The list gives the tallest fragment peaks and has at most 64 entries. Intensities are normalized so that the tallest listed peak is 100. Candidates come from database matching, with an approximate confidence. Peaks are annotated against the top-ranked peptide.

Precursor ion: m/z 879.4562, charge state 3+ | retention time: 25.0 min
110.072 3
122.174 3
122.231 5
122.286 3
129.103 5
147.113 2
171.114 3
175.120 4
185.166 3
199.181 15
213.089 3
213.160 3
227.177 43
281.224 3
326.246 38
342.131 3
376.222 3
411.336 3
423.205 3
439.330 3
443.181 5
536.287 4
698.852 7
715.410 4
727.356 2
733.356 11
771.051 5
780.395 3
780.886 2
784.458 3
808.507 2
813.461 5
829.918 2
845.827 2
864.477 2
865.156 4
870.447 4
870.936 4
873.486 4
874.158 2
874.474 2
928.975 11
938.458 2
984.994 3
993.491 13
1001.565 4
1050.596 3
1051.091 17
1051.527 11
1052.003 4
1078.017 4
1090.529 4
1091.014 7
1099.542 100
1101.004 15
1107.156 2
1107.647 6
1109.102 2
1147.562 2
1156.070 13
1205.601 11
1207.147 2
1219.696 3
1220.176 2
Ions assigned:
y1 +R: 175.120
y13 2+: 698.852
y14 2+ +Y: 780.395
y15 2+ +V: 829.918
y17 2+ +TP: 928.975
y18 2+ +E: 993.491
y20 2+ +PD: 1099.542
y21 2+ +L: 1156.070
y21 3+: 771.051
y22 2+ +V: 1205.601
b2 +LL: 227.177
b3 +V: 326.246
b4 +L: 439.330
y20-H2O 2+: 1090.529
y20-NH3 2+: 1091.014
y21-NH3 2+: 1147.562
a2: 199.181
a4: 411.336
int. IG: 171.114
int. LV-CO: 185.166
int. PD: 213.089
int. LV: 213.160
int. PDE: 342.131
int. PDET: 443.181
imm(H): 110.072
Possible identities:
1. LLVLPDETPVYPGHGESTTIGRER - 0.90
PTMs: none
Precursor error: -5.2 ppm
Matched intensity: 65%
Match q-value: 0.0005
Protein match: Beta-lactamase domain protein (DEACI_2376, A0A8S0W8B6)
Location: 175-198

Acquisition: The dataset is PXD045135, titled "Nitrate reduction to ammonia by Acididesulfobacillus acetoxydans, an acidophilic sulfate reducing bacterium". Sample origin: Acididesulfobacillus acetoxydans. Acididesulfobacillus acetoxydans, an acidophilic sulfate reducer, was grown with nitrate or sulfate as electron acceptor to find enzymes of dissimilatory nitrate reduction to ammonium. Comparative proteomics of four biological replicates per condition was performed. Experimental condition: strain: DSM 29876; material: cells; medium: anoxic basal medium with glycerol and yeast extract; time: mid-exponential phase; treatment: nitrate as electron acceptor (20 mM nitrate). Digested with trypsin. Instrument used: Orbitrap Exploris 480. Fragmentation used: HCD.